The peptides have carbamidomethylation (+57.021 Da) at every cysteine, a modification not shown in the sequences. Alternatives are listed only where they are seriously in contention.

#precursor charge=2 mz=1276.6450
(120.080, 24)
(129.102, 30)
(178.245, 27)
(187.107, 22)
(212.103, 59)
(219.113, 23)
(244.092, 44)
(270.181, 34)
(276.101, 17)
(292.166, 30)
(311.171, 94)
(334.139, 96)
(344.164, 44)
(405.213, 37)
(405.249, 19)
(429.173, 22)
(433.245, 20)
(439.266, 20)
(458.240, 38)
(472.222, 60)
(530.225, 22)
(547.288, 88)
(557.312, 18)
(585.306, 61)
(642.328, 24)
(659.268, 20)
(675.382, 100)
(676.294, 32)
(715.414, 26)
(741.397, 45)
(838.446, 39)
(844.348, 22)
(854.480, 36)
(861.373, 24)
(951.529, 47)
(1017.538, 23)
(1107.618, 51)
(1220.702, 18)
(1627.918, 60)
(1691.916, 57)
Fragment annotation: 120.080 immonium F; 212.103 int. PN; 219.113 b2; 244.092 int. NE; 270.181 int. IGV; 276.101 int. M[Oxidation]Q; 292.166 int. YK; 311.171 int. PNV; 334.139 b3; 344.164 int. PVM[Oxidation]; 405.249 int. LYK; 429.173 int. NEGQ; 433.245 int. GVLY; 439.266 int. KPNV; 458.240 int. PNVF; 472.222 int. QPVM[Oxidation]; 530.225 b5-NH3; 547.288 y5; 585.306 int. PVM[Oxidation]QI; 642.328 int. PVM[Oxidation]QIG; 659.268 b6-NH3; 675.382 y6; 676.294 b6; 838.446 y7; 844.348 b8-NH3; 861.373 b8; 951.529 y8; 1107.618 y10; 1220.702 y11; 1627.918 y15-CH4SO; 1691.916 y15
Peptide call: FADVNEGQPVM[Oxidation]QIGVLYKPNVFA
Match probability: 0.85
Alternatives: none in contention
PTMs: oxidation on M11
Mass error: -1.0 ppm
Intensity explained: 83%
Backbone bonds with an ion: 10 of 22
Precursor neutral mass: 2551.275 Da

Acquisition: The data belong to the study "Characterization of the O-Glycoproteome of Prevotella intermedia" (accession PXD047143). Source species: Prevotella intermedia ATCC 25611 = DSM 20706. Sample conditions: strain: ATCC 25611. Digestion: trypsin. Instrument used: Orbitrap Fusion Lumos.